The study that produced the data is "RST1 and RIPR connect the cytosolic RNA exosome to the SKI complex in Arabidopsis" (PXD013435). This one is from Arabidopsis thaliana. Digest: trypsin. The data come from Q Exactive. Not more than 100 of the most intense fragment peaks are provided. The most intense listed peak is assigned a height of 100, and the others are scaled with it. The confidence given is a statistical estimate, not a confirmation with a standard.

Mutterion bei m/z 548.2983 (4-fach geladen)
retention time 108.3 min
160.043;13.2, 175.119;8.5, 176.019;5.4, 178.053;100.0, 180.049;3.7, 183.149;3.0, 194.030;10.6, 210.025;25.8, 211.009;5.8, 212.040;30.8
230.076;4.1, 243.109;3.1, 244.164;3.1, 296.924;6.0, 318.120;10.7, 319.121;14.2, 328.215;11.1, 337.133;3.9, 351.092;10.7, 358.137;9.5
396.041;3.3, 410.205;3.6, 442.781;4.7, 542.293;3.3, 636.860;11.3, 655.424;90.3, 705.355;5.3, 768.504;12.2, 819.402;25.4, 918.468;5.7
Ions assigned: 175.119 is y1 +R; 655.424 is y6; 328.215 is y6++; 768.504 is y7 +L; 636.860 is y11++; 542.293 is b6; 705.355 is b7 +Y; 819.402 is b8 +N; 410.205 is b8++; 918.468 is b9 +V; 358.137 is DNQ internal
Putative peptide: AGGEKVYNVFDNQLPAALKR (prob. 0.90)
Chemical formula: C98H156N28O29; Error: +2.2 ppm; Backbone bonds with an ion: 7 of 19; Measured neutral mass: 2189.164 Da; Stretches of unproven order: A1-V6, F10-Q13, P15-K19